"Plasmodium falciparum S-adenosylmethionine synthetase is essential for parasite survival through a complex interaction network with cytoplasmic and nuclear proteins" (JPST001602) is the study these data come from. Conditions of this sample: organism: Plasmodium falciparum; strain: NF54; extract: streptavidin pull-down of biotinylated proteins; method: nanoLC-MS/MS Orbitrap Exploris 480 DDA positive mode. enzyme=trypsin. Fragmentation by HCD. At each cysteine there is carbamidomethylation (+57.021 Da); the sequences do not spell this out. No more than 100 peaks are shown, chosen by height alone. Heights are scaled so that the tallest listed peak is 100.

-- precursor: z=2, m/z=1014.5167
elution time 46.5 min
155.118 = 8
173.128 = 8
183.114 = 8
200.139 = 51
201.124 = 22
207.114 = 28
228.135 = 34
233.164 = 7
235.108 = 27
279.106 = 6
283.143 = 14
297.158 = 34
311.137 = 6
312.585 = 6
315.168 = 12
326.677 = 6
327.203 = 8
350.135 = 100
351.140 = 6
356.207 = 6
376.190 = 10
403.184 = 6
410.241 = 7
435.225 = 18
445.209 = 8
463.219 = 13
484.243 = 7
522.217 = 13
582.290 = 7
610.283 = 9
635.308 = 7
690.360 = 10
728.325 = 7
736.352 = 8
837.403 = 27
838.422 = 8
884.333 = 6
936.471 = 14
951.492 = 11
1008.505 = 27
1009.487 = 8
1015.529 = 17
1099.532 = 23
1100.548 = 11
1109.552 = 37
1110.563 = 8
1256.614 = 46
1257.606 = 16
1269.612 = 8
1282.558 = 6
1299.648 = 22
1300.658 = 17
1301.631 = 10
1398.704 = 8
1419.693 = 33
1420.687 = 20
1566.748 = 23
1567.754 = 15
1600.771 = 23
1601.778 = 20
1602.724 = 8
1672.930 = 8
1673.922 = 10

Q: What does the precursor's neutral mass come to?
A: Mass (neutral) 2027.019 Da, computed as (m/z − 1.00728) × 2.

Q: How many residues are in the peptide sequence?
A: Its length is 18 residues.

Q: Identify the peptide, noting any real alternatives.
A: NISISDVSLYVTTIMEDK [99%]

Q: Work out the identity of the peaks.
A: a2 at 200.139, b2 at 228.135, b3-H2O at 297.158, y7 at 837.403, y9 at 1099.532, y14 at 1600.771, y11 at 1299.648, y14 iso1 at 1601.778, y11 iso1 at 1300.658, y8 at 936.471, y4 at 522.217, b3 at 315.168, y12 at 1398.704, y6 at 736.352, y5 at 635.308, b4-H2O at 410.241, int. SISD at 403.184